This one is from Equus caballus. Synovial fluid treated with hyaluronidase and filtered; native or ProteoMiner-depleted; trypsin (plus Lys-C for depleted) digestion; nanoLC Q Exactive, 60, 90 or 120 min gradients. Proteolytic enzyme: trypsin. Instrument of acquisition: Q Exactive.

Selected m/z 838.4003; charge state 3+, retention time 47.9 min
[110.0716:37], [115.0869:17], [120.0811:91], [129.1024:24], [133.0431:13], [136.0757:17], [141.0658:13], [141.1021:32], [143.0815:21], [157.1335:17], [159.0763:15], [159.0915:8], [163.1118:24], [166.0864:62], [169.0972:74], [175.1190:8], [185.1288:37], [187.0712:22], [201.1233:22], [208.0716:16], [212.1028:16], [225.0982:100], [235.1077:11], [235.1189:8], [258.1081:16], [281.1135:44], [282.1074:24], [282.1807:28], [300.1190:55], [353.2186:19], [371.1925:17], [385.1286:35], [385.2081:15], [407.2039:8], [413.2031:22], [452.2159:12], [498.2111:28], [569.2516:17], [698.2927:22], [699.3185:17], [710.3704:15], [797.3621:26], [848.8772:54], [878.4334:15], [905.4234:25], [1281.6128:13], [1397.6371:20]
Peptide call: SHC[Carbamidomethyl]IAEVKEDDLPSDLPALAADF (prob. 99%)
Modifications: carbamidomethylation on C3; Molecular formula: C109H169N27O39S; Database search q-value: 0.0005; Protein's organism: Equus caballus; Measured neutral mass: 2512.179 Da; Specificity: one end was not made by the enzyme
Fragment assignments: 166.0864 y1, 281.1135 y2, 225.0982 b2, 385.1286 b3, 498.2111 b4, 569.2516 b5, 698.2927 b6, 797.3621 b7, 1397.6371 b12, 699.3185 b12^2, 848.8772 b15^2, 905.4234 b16^2, 115.0869 internal AA-28, 141.1021 internal PA-28, 143.0815 internal AA, 157.1335 internal IA-28, 159.0763 internal AD-28, 169.0972 internal PA, 185.1288 internal IA, 187.0712 internal AD, 258.1081 internal AAD, 282.1074 internal PSD-18, 282.1807 internal LPA, 300.1190 internal PSD, 353.2186 internal PALA, 371.1925 internal LAAD, 413.2031 internal DLPS, 110.0716 H immonium, 120.0811 F immonium, 133.0431 C(cam) immonium